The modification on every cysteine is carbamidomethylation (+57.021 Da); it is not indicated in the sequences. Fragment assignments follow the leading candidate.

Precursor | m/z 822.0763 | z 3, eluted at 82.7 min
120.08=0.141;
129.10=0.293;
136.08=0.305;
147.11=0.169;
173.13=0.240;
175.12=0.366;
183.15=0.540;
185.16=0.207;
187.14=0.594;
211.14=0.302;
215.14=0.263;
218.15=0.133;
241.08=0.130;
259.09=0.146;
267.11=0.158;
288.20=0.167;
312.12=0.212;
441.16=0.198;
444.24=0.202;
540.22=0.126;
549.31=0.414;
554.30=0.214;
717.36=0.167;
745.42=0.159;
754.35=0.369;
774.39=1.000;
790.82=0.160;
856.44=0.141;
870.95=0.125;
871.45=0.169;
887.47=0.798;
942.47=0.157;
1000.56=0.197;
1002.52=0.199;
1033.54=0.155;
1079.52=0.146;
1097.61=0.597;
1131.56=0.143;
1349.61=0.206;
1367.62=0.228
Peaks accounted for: y(1) (175.12), y(4) (554.30), y(5) (717.36), y(6) (774.39), y(7) (887.47), y(7) 2+ (444.24), y(8) (1000.56), y(9) (1097.61), y(9) 2+ (549.31), b(2) (215.14), b(6) (754.35), b(13) (1367.62), b(13)-H2O (1349.61), a(2) (187.14), internal PL-CO (183.15), internal PL (211.14), internal HE (267.11), internal SWHE (540.22), imm. Y (136.08)
Hits:
1. TISWHEPLSDGGSPILGYHIER (prob. 0.90)
Mods: none
Formula: C111H166N30O34
Theoretical neutral mass: 2463.2183 Da
Error: -4.5 ppm
Backbone bonds with an ion: 9 of 21
Order not shown by the fragments: T1-I2, S3-E6, P7-S13, H19-E21

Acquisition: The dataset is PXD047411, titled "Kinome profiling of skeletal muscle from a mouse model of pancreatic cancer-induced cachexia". Sampled organism(s): Mus musculus. Recorded for this sample: strain: C57BL/6J; material: quadriceps muscle; extract: multiplexed kinase inhibitor bead enrichment. The sample was digested using trypsin. Precursors were fragmented using HCD; instrument: Q Exactive HF.